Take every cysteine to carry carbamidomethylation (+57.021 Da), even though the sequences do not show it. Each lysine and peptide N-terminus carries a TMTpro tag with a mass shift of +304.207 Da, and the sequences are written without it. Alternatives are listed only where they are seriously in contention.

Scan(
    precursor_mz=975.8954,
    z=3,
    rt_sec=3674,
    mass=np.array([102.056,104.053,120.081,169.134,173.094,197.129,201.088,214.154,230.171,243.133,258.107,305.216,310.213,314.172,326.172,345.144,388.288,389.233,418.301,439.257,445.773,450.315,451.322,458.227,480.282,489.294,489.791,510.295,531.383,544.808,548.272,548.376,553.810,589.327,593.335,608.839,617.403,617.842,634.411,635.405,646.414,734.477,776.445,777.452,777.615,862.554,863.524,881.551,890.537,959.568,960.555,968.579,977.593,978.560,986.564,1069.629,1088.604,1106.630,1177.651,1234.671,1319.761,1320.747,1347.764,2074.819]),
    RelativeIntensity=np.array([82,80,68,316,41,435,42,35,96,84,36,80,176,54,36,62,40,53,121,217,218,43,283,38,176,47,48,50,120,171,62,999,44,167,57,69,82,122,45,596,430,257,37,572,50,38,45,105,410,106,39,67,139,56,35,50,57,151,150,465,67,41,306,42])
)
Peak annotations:
- y2, 548.38
- y3, 635.41
- b4, 777.45
- b9, 1234.67
- int PV, 197.13
- b3, 646.41
- b5, 890.54
- int PV-CO, 169.13
- b10, 1347.76
- y1, 451.32
- y4, 734.48
- int PVIE, 439.26
- int LPV, 310.21
- b8, 1177.65
- b1, 418.30
- b2, 531.38
- b6-H2O, 959.57
- y5, 881.55
- int IE, 243.13
- imm. E, 102.06
- y3-H2O, 617.40
- intact tag, 305.22
- imm. M, 104.05
- imm. F, 120.08
- y6, 968.58
- a10, 1319.76
- int SEAG, 345.14
- b7-H2O, 1088.60
- int IEA, 314.17
- y7, 1069.63
- int PVIEA, 510.30
- int EA, 201.09
- int AT, 173.09
ID: LIDMLSEAGLPVIEATSFVSPK - firm
Elemental formula: C121[13C]14H223N25[15N]4O39S; Precursor error: +7.3 ppm; Matched intensity: 76%; Bond coverage: 15 of 21; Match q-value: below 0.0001; Protein's organism: Mus musculus; Observed mass: 2924.664 Da

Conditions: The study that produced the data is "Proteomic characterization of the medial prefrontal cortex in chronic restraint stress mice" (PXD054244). organism=Mus musculus. The sample: material: medial prefrontal cortex. The proteins underwent trypsin digestion. Instrument for these spectra: Orbitrap Fusion Lumos.